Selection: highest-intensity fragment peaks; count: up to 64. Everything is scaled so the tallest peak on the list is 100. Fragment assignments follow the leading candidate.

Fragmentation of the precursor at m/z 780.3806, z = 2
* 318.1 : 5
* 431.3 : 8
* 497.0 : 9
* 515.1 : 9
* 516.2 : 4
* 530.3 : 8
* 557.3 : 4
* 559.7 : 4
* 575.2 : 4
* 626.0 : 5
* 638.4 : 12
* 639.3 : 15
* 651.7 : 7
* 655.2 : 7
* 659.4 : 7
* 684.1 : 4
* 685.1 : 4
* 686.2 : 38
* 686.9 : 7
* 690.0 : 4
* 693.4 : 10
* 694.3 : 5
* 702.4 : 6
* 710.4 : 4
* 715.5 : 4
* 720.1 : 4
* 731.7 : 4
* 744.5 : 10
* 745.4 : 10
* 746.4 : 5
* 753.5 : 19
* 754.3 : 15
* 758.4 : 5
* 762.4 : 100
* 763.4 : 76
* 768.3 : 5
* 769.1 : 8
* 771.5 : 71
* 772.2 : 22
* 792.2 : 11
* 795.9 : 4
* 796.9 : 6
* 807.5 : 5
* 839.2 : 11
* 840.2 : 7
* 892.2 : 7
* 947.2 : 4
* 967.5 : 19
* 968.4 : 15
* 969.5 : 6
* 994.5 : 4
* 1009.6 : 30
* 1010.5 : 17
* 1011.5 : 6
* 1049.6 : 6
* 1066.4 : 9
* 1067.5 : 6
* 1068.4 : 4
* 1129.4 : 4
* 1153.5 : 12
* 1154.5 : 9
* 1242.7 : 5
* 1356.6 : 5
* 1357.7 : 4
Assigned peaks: 318.1 [y3+] | 431.3 [y4+] | 530.3 [y5+] | 575.2 [b6-H2O+] | 693.4 [y6+] | 694.3 [y6+ iso1] | 702.4 [y12++] | 771.5 [prec-H2O++] | 807.5 [y7+] | 967.5 [y8+] | 968.4 [y8+ iso1] | 1049.6 [y9-NH3+] | 1066.4 [y9+] | 1067.5 [y9+ iso1] | 1129.4 [b10+] | 1153.5 [y10+] | 1154.5 [y10+ iso1] | 1242.7 [b11+] | 1356.6 [b12+] | 1357.7 [b12+ iso1]
Assignment: VGSYSVC[Carbamidomethyl]NYVLNGK (confidence 0.99)
Modified residues: carbamidomethylation on C7; Theoretical neutral mass: 1558.7450 Da; Explained intensity: 28%; Observed mass: 1558.747 Da; Order not fixed by the main ion series: V1-G2, S3-Y4, G13-K14

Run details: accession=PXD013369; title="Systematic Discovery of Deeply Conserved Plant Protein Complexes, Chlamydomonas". The biological source of the sample is Chlamydomonas reinhardtii. The sample: run type: fraction series; strain: UTEX 2337 (cell wall-less); material: whole cells; extract: nuclear extract (CelLytic PN kit); method: size exclusion fractionation (BioSep-SEC-s4000), Orbitrap Fusion; fraction: 14. The sample was digested using trypsin. Fragment tolerance: 0.5 m/z.